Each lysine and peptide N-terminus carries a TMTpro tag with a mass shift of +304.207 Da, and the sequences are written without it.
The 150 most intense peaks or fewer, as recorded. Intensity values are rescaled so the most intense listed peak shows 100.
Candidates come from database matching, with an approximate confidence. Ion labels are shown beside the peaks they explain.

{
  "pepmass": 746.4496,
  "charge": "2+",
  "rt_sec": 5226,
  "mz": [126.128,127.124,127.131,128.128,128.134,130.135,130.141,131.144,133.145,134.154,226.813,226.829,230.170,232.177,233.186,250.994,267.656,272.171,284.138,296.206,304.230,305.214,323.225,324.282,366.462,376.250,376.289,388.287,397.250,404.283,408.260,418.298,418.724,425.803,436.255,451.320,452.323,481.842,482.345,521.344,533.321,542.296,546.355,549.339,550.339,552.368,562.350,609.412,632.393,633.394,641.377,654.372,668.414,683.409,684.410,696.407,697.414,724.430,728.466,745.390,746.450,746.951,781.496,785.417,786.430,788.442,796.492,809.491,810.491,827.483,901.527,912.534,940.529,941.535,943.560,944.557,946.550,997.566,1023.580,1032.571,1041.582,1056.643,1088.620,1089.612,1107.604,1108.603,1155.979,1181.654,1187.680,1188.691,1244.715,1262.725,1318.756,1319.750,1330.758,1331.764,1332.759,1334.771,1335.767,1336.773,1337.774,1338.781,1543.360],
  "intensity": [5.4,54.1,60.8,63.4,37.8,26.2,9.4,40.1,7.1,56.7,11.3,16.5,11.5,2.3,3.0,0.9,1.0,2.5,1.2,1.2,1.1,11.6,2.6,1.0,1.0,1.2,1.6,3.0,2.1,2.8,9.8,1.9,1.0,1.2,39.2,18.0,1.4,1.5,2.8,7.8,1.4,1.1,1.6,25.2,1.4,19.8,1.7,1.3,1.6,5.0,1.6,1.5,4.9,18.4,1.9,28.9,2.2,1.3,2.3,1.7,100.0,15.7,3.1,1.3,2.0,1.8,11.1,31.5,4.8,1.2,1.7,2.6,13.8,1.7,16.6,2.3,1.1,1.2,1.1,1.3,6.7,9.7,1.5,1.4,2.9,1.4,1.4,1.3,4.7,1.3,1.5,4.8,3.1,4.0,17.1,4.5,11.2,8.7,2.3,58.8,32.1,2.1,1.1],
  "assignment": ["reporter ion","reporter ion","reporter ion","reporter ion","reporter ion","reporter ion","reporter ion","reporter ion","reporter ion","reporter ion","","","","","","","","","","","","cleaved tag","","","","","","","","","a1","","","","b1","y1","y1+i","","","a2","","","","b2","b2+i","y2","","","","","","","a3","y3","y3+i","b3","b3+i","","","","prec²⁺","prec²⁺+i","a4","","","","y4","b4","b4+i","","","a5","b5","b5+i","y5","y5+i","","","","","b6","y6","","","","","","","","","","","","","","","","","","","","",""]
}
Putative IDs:
#1 MIFLMTK (0.99)
Matched intensity: 73% | Neutral mass: 1490.885 Da

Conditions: The peptides come from proteins digested with trypsin. Instrument for these spectra: Orbitrap Fusion Lumos.